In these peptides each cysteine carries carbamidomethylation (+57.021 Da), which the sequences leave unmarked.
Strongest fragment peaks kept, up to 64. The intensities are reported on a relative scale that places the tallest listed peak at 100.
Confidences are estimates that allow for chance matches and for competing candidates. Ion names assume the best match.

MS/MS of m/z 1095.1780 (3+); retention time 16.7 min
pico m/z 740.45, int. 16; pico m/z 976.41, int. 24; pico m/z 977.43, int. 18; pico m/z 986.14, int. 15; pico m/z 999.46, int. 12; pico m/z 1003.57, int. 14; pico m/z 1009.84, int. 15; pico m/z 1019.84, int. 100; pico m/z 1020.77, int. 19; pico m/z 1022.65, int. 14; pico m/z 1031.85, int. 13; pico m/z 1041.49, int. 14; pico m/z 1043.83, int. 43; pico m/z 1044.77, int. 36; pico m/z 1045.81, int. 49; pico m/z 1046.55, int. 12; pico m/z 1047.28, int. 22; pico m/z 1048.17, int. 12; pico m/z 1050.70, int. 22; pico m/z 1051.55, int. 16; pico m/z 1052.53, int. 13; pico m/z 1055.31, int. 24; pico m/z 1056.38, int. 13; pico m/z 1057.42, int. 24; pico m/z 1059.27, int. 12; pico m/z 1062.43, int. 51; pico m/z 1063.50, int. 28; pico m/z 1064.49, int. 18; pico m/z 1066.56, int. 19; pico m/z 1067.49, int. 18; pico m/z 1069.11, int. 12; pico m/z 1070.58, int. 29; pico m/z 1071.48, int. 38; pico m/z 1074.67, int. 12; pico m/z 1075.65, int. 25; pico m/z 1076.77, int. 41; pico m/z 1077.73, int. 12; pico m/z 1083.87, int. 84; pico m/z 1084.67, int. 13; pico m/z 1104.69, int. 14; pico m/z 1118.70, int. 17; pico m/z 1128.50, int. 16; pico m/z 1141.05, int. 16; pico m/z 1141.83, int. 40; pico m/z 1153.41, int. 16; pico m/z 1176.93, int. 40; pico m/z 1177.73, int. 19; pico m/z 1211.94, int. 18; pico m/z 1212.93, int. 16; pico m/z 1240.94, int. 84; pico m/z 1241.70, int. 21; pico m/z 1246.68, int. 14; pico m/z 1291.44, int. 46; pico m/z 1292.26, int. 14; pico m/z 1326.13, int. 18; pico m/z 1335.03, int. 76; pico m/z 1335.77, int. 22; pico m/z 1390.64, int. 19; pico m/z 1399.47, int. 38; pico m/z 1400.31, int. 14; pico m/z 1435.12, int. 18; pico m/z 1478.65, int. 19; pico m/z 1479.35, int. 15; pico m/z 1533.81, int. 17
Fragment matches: y8 740.45, y11 +TEA 1041.49, y20++ 1019.84, y21++ +A 1055.31, y22++ +G 1083.87, y23++ +D 1141.05, y24++ +A 1176.93, y26++ +GA 1240.94, y27++ +T 1291.44, y28++ +S 1335.03, y29++ +E 1399.47, y34+++ 1071.48, b12 1003.57, b15 +DGA 1246.68, b33++ 1533.81
Peptide call: AGEASAESTGAADGAPQEEGEAKKTEAPAAGPEAK (highly likely, 90%)
PTMs: none; Precursor error: -0.1 ppm; Share of listed intensity explained: 38%; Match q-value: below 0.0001; Protein match: Brain acid soluble protein 1 (Basp1, Q05175); Protein's organism: Rattus norvegicus; Order taken from the database: G2-A6, G10-A11, P16-K24, T25-A27, P28-E33, A34-K35

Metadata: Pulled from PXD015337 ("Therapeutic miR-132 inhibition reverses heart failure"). Species of origin: Rattus norvegicus. Sample details: material: neonatal rat cardiomyocytes, membrane protein fraction. Protease for the digest: trypsin. Acquired on Orbitrap Fusion Lumos. MS2 resolution: low (0.5 m/z tolerance).